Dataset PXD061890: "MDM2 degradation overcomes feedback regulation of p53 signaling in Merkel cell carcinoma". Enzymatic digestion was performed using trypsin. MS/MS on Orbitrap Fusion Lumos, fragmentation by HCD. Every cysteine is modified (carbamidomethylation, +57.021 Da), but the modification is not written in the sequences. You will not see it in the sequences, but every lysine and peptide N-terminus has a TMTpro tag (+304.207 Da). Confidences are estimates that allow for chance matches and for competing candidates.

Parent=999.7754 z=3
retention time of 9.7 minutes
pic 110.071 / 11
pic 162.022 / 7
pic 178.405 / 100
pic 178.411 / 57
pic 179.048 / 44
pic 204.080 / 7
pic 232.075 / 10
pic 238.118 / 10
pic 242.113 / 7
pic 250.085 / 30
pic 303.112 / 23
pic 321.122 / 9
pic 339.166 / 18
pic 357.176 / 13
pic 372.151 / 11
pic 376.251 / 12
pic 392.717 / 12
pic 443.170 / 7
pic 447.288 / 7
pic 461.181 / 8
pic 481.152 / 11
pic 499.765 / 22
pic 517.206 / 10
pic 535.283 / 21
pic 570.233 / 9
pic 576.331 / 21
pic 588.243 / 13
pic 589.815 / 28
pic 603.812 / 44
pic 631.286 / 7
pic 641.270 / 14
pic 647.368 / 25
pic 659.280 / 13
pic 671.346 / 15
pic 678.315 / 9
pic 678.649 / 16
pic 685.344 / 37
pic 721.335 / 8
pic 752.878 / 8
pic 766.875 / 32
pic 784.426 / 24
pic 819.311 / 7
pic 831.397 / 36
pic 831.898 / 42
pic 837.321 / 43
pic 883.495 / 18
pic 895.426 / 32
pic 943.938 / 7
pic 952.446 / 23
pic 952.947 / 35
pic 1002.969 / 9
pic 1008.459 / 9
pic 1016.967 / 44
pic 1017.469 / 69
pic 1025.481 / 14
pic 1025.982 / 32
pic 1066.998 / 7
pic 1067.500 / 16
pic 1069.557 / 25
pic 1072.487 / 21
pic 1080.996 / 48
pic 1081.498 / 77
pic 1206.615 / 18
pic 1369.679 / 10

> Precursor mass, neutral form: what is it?
M = (m/z − 1.00728) × 3 = 2996.304 Da.

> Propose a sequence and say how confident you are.
AAEAHVDAHYYEQNEQPTGTCAAC (confidence 99%)

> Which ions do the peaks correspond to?
y_1	179.05
y_2	250.09
y_3	321.12
y_4	481.15
y_8	837.32
b_1	376.25
b_2	447.29
b_3	576.33
b_4	647.37
b_5	784.43
b_5²⁺	392.72
b_6	883.50
b_7²⁺	499.77
b_8	1069.56
b_8²⁺	535.28
b_9	1206.62
b_9²⁺	603.81
b_10	1369.68
b_10²⁺	685.34
b_11²⁺	766.88
b_12²⁺	831.40
b_13²⁺	895.43
b_14²⁺	952.45
b_15²⁺	1016.97
b_16²⁺	1081.00
y_2-H2O	232.08
y_3-H2O	303.11
y_8-H2O	819.31
b_14-NH3²⁺	943.94
b_15-NH3²⁺	1008.46
b_16-NH3²⁺	1072.49
internal PTGT	357.18
internal EQN	372.15
internal PTGTC	517.21
internal PTGTCA	588.24
Imm-H	110.07
b_12²⁺ iso1	831.90
b_14²⁺ iso1	952.95
b_15²⁺ iso1	1017.47
b_16²⁺ iso1	1081.50

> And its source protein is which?
Adenosine kinase (ADK, P55263), residues 120 to 143.

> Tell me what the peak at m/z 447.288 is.
The ion b_2 gives the peak at m/z 447.288; it corresponds to the first 2 residues (AA), charge 1+.